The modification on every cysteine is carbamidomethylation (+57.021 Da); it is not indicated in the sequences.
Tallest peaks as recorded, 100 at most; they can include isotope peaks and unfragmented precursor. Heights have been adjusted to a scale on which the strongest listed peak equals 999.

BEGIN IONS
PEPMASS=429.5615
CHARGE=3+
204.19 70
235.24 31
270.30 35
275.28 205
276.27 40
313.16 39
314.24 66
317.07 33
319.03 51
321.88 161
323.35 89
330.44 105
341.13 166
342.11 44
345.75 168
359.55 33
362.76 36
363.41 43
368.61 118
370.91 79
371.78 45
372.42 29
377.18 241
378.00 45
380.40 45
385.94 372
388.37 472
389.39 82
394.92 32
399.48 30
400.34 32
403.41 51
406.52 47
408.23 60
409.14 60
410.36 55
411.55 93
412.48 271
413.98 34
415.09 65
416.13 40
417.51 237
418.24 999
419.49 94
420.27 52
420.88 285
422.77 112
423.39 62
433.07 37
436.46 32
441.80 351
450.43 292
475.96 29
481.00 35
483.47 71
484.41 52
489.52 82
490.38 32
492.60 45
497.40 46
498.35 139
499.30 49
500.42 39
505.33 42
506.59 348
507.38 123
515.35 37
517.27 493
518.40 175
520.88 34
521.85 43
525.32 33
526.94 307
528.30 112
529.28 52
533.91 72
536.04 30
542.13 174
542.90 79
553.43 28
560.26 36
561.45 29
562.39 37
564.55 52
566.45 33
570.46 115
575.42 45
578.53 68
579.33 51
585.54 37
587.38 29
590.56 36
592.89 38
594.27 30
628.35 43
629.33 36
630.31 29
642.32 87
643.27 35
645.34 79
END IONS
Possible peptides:
  LREENQELAGK (confidence 0.99)
Modifications: none | Molecular formula: C53H91N17O20 | Theoretical neutral mass: 1285.6626 Da | Precursor mass error: +0.0 ppm | Matched intensity: 30% | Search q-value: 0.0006
Peak labels:
m/z 204.19: y2
m/z 275.28: y3
m/z 388.37: y4
m/z 517.27: y5
m/z 323.35: y6^2
m/z 270.30: b2
m/z 528.30: b4
m/z 642.32: b5
m/z 321.88: b5^2
m/z 385.94: b6^2
m/z 450.43: b7^2
m/z 506.59: b8^2
m/z 389.39: y4 13C
m/z 518.40: y5 13C
m/z 529.28: b4 13C
m/z 643.27: b5 13C

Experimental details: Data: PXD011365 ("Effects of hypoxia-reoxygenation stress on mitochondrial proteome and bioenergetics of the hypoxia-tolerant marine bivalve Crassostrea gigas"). Source species: Magallana gigas. Digestion was done with trypsin. Fragment masses are of low resolution, good to about 0.5 m/z.